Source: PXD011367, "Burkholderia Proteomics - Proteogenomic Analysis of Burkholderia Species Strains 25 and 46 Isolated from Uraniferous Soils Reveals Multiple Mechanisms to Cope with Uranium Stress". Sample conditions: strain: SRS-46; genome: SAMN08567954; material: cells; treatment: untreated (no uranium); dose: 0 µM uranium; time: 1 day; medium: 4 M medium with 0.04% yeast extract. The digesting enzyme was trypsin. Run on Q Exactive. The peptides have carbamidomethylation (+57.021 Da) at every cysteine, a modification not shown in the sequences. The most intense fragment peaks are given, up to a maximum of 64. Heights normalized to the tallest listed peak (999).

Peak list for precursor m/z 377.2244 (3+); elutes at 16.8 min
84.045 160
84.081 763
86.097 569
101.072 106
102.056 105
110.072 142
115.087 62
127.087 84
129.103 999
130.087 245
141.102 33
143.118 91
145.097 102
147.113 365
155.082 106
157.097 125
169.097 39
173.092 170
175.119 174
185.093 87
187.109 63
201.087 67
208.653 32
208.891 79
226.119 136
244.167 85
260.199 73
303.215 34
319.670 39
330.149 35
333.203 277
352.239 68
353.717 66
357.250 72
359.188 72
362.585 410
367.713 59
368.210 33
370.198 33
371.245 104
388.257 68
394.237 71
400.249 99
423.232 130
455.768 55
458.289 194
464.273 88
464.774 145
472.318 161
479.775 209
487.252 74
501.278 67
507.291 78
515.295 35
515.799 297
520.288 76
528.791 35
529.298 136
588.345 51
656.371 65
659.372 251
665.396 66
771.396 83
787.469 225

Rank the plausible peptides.
VDKKAEAGAIK 99%

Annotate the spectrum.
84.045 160 Imm-E-H2O
84.081 763 Imm-K-NH3
86.097 569 Imm-L/I
101.072 106 none
102.056 105 Imm-E
110.072 142 none
115.087 62 none
127.087 84 none
129.103 999 y1-H2O
130.087 245 y1-NH3
141.102 33 none
143.118 91 none
145.097 102 none
147.113 365 y1
155.082 106 none
157.097 125 none
169.097 39 none
173.092 170 none
175.119 174 none
185.093 87 none
187.109 63 a2
201.087 67 none
208.653 32 none
208.891 79 none
226.119 136 none
244.167 85 none
260.199 73 y2
303.215 34 none
319.670 39 none
330.149 35 none
333.203 277 none
352.239 68 none
353.717 66 none
357.250 72 none
359.188 72 none
362.585 410 none
367.713 59 none
368.210 33 none
370.198 33 none
371.245 104 none
388.257 68 y4
394.237 71 y8^2+
400.249 99 none
423.232 130 none
455.768 55 none
458.289 194 y9^2+
464.273 88 none
464.774 145 none
472.318 161 none
479.775 209 none
487.252 74 none
501.278 67 none
507.291 78 y10-NH3^2+
515.295 35 none
515.799 297 y10^2+
520.288 76 none
528.791 35 none
529.298 136 none
588.345 51 y6
656.371 65 none
659.372 251 y7
665.396 66 none
771.396 83 none
787.469 225 y8

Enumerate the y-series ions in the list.
y1, y2, y4, y6, y7, y8, y9 and y10.